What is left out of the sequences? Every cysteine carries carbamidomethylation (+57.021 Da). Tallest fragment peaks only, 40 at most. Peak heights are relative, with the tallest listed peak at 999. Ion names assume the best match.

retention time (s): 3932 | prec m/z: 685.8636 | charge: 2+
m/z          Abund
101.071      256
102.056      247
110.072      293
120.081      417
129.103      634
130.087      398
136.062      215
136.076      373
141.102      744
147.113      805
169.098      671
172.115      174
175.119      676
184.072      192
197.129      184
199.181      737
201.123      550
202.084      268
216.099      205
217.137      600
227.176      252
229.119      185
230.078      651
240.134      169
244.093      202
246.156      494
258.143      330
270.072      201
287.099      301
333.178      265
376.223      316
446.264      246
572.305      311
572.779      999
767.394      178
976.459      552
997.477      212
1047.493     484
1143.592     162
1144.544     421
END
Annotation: 101.07 -> imm. Q, 102.06 -> imm. E, 129.10 -> y1-18, 130.09 -> y1-17, 147.11 -> y1, 199.18 -> a2, 227.18 -> b2, 244.09 -> int AGD, 258.14 -> y2-18, 333.18 -> y3, 446.26 -> y4, 572.78 -> y11^2+, 976.46 -> y9, 1047.49 -> y10, 1144.54 -> y11
Best candidate: ILPAGDQTEIGEK
Estimated confidence: 99%
Calculated mass: 1369.7089 Da; Precursor error: +2.7 ppm; Share of listed intensity explained: 44%; Bond coverage: 6 of 12; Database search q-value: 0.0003; Protein's organism: Caenorhabditis elegans; Neutral mass: 1369.713 Da

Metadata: The study covers Caenorhabditis elegans and Homo sapiens. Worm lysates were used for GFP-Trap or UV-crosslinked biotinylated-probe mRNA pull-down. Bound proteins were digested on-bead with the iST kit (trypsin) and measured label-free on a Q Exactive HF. Digestion enzyme: trypsin. MS/MS on Q Exactive HF, fragmentation by HCD.